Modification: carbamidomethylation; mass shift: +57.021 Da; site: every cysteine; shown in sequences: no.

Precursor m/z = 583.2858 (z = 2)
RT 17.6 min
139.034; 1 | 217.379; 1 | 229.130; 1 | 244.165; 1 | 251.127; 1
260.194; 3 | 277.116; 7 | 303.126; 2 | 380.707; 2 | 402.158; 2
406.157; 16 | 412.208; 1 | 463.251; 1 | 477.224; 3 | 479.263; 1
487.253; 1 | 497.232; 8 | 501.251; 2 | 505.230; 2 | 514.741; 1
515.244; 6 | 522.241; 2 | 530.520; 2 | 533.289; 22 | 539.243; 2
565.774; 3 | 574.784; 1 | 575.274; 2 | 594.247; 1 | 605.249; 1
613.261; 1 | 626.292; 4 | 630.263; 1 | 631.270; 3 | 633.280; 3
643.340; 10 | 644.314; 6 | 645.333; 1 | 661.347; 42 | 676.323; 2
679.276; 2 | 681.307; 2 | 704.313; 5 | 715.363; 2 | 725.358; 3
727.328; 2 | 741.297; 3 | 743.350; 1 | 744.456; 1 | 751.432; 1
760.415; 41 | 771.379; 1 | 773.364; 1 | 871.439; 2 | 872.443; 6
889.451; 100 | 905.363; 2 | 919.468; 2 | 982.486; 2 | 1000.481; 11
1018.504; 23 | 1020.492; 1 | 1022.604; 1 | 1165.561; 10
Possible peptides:
- FEEVQASDIK [99%]
Formula: C51H80N12O19; Cleavages seen: 7 of 9; Source protein: non-specific serine/threonine protein kinase (PDIGIT_LOCUS10793, A0A9W4ULT2); Location: 226-235; Species: Periconia digitata; Observed mass: 1164.557 Da; Order taken from the database: S7-D8, I9-K10
Fragment annotation:
260.194  y2
277.116  b2
380.707  y7(2+)
402.158  int. QASD
406.157  b3
505.230  b4
533.289  y5
633.280  b5
643.340  y6-H2O
644.314  y6-NH3
661.347  y6
676.323  a6
704.313  b6
760.415  y7
871.439  y8-H2O
872.443  y8-NH3
889.451  y8
1000.481  y9-H2O
1018.504  y9
1165.561  precursor

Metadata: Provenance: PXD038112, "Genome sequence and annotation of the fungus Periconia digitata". The sample analysed here came from Periconia digitata. Sample details: strain: Y3 (CNCM I-4278); material: mycelium. Proteins were proteolysed with trypsin. Acquisition instrument: timsTOF Pro.